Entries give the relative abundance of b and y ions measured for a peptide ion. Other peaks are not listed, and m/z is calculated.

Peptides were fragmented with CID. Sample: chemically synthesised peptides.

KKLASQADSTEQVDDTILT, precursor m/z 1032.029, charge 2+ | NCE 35
346.234 / 1 y(3)
370.281 / 1 b(3)
441.318 / 1 b(4)
447.281 / 1 y(4)
465.256 / 1 b(9)++
528.350 / 2 b(5)
562.308 / 1 y(5)
580.301 / 1 b(11)++
644.331 / 1 b(12)++
656.409 / 3 b(6)
677.335 / 1 y(6)
693.865 / 3 b(13)++
727.446 / 5 b(7)
751.378 / 4 b(14)++
776.404 / 1 y(7)
808.892 / 13 b(15)++
842.473 / 14 b(8)
859.416 / 10 b(16)++
904.462 / 2 y(8)
915.958 / 60 b(17)++
929.505 / 4 b(9)
972.500 / 100 b(18)++
1030.553 / 1 b(10)
1134.552 / 1 y(10)
1159.595 / 7 b(11)
1221.584 / 3 y(11)
1287.654 / 5 b(12)
1336.611 / 1 y(12)
1386.722 / 9 b(13)
1407.649 / 1 y(13)
1501.749 / 6 b(14)
1535.707 / 1 y(14)
1616.776 / 4 b(15)
1622.739 / 1 y(15)
1693.776 / 1 y(16)
1717.824 / 1 b(16)
1806.860 / 1 y(17)
1830.908 / 1 b(17)

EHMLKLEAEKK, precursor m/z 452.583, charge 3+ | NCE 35
138.108 / 1 y(2)++
147.113 / 3 y(1)
238.147 / 1 y(4)++
267.109 / 2 b(2)
275.208 / 7 y(2)
302.669 / 1 y(5)++
320.168 / 1 b(5)++
359.211 / 5 y(6)++
376.710 / 1 b(6)++
398.149 / 2 b(3)
404.250 / 1 y(3)
423.258 / 5 y(7)++
441.231 / 100 b(7)++
475.287 / 3 y(4)
479.800 / 7 y(8)++
511.233 / 1 b(4)
541.271 / 4 b(9)++
545.320 / 23 y(9)++
604.330 / 3 y(5)
605.318 / 13 b(10)++
613.850 / 1 y(10)++
639.328 / 1 b(5)
717.414 / 1 y(6)
752.412 / 1 b(6)
845.509 / 1 y(7)
881.455 / 1 b(7)
952.492 / 1 b(8)
958.593 / 1 y(8)
1081.535 / 1 b(9)

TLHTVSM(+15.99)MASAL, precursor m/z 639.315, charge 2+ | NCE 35
203.139 / 10 y(2)
215.139 / 3 b(2)
290.171 / 21 y(3)
320.177 / 1 b(6)++
352.198 / 3 b(3)
361.208 / 12 y(4)
453.246 / 4 b(4)
459.215 / 8 b(8)++
492.249 / 25 y(5)
494.733 / 40 b(9)++
532.249 / 10 y(10)++
538.249 / 70 b(10)++
552.314 / 24 b(5)
573.768 / 100 b(11)++
588.791 / 5 y(11)++
726.316 / 21 y(7)
786.381 / 16 b(7)
825.384 / 2 y(8)
917.422 / 25 b(8)
926.432 / 42 y(9)
988.459 / 86 b(9)
1063.491 / 4 y(10)
1075.491 / 44 b(10)
1146.528 / 8 b(11)

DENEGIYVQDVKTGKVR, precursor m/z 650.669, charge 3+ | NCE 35
230.156 / 1 y(4)++
245.077 / 8 b(2)
274.187 / 1 y(2)
280.679 / 1 y(5)++
344.727 / 1 y(6)++
359.120 / 5 b(3)
394.261 / 5 y(7)++
402.282 / 1 y(3)
451.775 / 6 y(8)++
459.304 / 4 y(4)
488.162 / 15 b(4)
515.804 / 24 y(9)++
545.184 / 3 b(5)
560.352 / 9 y(5)
565.338 / 1 y(10)++
658.268 / 4 b(6)
688.446 / 8 y(6)
703.412 / 16 y(12)++
731.922 / 100 y(13)++
746.352 / 1 b(13)++
787.515 / 19 y(7)
796.444 / 32 y(14)++
821.331 / 2 b(7)
838.910 / 1 b(15)++
853.465 / 65 y(15)++
888.444 / 2 b(16)++
902.542 / 6 y(8)
920.400 / 2 b(8)
1030.600 / 5 y(9)
1048.458 / 1 b(9)
1129.669 / 1 y(10)
1163.485 / 1 b(10)
1262.554 / 1 b(11)
1292.732 / 1 y(11)
1390.649 / 1 b(12)
1462.838 / 1 y(13)

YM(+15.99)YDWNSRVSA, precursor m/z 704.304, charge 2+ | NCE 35
311.106 / 13 b(2)
410.209 / 1 y(7)++
432.257 / 2 y(4)
474.169 / 7 b(3)
519.289 / 12 y(5)
549.254 / 7 y(9)++
566.729 / 36 b(8)++
589.196 / 17 b(4)
616.264 / 60 b(9)++
622.772 / 21 y(10)++
633.331 / 16 y(6)
659.780 / 100 b(10)++
775.276 / 5 b(5)
819.411 / 15 y(7)
889.319 / 8 b(6)
934.438 / 17 y(8)
1097.501 / 54 y(9)
1132.452 / 8 b(8)
1231.520 / 7 b(9)
1244.536 / 2 y(10)

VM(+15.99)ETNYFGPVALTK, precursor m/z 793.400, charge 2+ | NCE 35
247.111 / 6 b(2)
248.160 / 6 y(2)
343.216 / 1 y(7)++
361.245 / 12 y(3)
376.154 / 7 b(3)
432.282 / 17 y(4)
477.201 / 7 b(4)
498.282 / 1 y(9)++
531.350 / 1 y(5)
555.303 / 1 y(10)++
591.244 / 11 b(5)
605.827 / 1 y(11)++
628.403 / 21 y(6)
670.348 / 1 y(12)++
685.424 / 92 y(7)
743.866 / 12 y(13)++
754.308 / 31 b(6)
832.493 / 100 y(8)
901.376 / 24 b(7)
958.398 / 6 b(8)
995.556 / 41 y(9)
1055.450 / 2 b(9)
1109.599 / 31 y(10)
1154.519 / 11 b(10)
1210.647 / 23 y(11)
1225.556 / 11 b(11)
1338.640 / 13 b(12)
1339.689 / 53 y(12)
1439.688 / 6 b(13)
1486.725 / 1 y(13)

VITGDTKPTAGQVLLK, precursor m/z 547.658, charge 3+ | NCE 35
187.144 / 1 y(3)++
213.160 / 12 b(2)
260.197 / 1 y(2)
314.207 / 2 b(3)
329.218 / 1 y(6)++
358.203 / 1 b(7)++
364.737 / 1 y(7)++
371.229 / 1 b(4)
373.281 / 1 y(3)
406.729 / 1 b(8)++
415.261 / 1 y(8)++
457.253 / 1 b(9)++
472.349 / 1 y(4)
486.256 / 1 b(5)
492.772 / 1 b(10)++
521.282 / 1 b(11)++
527.835 / 1 y(10)++
585.312 / 1 b(12)++
587.304 / 1 b(6)
600.408 / 1 y(5)
634.846 / 1 b(13)++
635.872 / 3 y(12)++
657.429 / 2 y(6)
664.383 / 10 y(13)++
691.388 / 1 b(14)++
714.906 / 57 y(14)++
715.398 / 100 b(7)
728.466 / 1 y(7)
747.930 / 1 b(15)++
771.448 / 4 y(15)++
812.451 / 1 b(8)
829.514 / 1 y(8)
913.499 / 1 b(9)
926.567 / 2 y(9)
984.536 / 1 b(10)
1041.557 / 1 b(11)
1054.662 / 1 y(10)
1155.710 / 1 y(11)
1169.616 / 1 b(12)
1268.684 / 1 b(13)
1270.737 / 1 y(12)

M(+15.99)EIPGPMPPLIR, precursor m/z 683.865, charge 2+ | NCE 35
277.085 / 9 b(2)
288.203 / 1 y(2)
363.720 / 1 y(6)++
390.169 / 44 b(3)
412.247 / 1 y(7)++
487.222 / 1 b(4)
489.284 / 6 y(9)++
498.340 / 1 y(4)
544.244 / 3 b(5)
545.826 / 7 y(10)++
595.393 / 11 y(5)
610.347 / 1 y(11)++
641.296 / 2 b(6)
726.433 / 1 y(6)
772.337 / 10 b(7)
823.486 / 5 y(7)
869.390 / 1 b(8)
880.507 / 1 y(8)
966.442 / 1 b(9)
977.560 / 100 y(9)
1079.526 / 1 b(10)
1090.644 / 1 y(10)
1192.610 / 2 b(11)
1219.687 / 1 y(11)

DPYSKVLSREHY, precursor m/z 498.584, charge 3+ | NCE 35
160.074 / 1 y(2)++
182.081 / 34 y(1)
213.087 / 5 b(2)
296.142 / 2 b(5)++
319.140 / 4 y(2)
346.162 / 1 y(5)++
376.150 / 6 b(3)
402.219 / 3 b(7)++
402.704 / 6 y(6)++
448.183 / 6 y(3)
452.238 / 16 y(7)++
463.182 / 13 b(4)
516.285 / 19 y(8)++
559.801 / 64 y(9)++
591.277 / 8 b(5)
604.284 / 13 y(4)
641.333 / 100 y(10)++
656.836 / 88 b(11)++
689.859 / 7 y(11)++
690.346 / 10 b(6)
691.316 / 12 y(5)
803.430 / 1 b(7)
804.400 / 6 y(6)
890.462 / 1 b(8)
903.468 / 3 y(7)
1031.563 / 1 y(8)
1046.563 / 1 b(9)
1118.595 / 1 y(9)
1175.605 / 1 b(10)

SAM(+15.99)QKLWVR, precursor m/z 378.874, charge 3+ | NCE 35
137.597 / 1 y(2)++
159.076 / 13 b(2)
175.119 / 2 y(1)
230.637 / 2 y(3)++
274.187 / 10 y(2)
281.636 / 2 b(5)++
287.179 / 5 y(4)++
306.112 / 3 b(3)
338.178 / 7 b(6)++
351.227 / 4 y(5)++
415.256 / 12 y(6)++
431.218 / 4 b(7)++
434.170 / 2 b(4)
460.267 / 27 y(3)
480.752 / 1 b(8)++
488.773 / 100 y(7)++
524.292 / 19 y(8)++
562.265 / 4 b(5)
573.351 / 5 y(4)
675.349 / 2 b(6)
701.446 / 1 y(5)
861.429 / 1 b(7)

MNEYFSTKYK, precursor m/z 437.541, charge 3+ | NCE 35
147.113 / 2 y(1)
246.091 / 23 b(2)
270.163 / 1 y(4)++
310.176 / 1 y(2)
313.679 / 3 y(5)++
375.133 / 2 b(3)
387.213 / 2 y(6)++
468.745 / 11 y(7)++
501.223 / 1 b(8)++
533.266 / 92 y(8)++
538.197 / 3 b(4)
539.319 / 4 y(4)
582.755 / 15 b(9)++
590.288 / 100 y(9)++
626.351 / 3 y(5)
685.265 / 1 b(5)
772.297 / 1 b(6)
773.419 / 1 y(6)
936.483 / 1 y(7)
1001.440 / 1 b(8)

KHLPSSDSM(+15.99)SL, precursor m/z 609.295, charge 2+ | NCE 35
219.134 / 4 y(2)
266.161 / 10 b(2)
282.169 / 1 b(5)++
366.169 / 2 y(3)
379.245 / 57 b(3)
383.198 / 1 b(7)++
426.714 / 2 b(8)++
453.201 / 6 y(4)
476.298 / 3 b(4)
500.232 / 21 b(9)++
543.748 / 55 b(10)++
563.330 / 5 b(5)
568.228 / 12 y(5)
650.362 / 4 b(6)
655.260 / 3 y(6)
742.292 / 3 y(7)
765.389 / 17 b(7)
839.345 / 100 y(8)
852.421 / 5 b(8)
952.429 / 17 y(9)
999.456 / 11 b(9)
1086.488 / 1 b(10)
1089.488 / 4 y(10)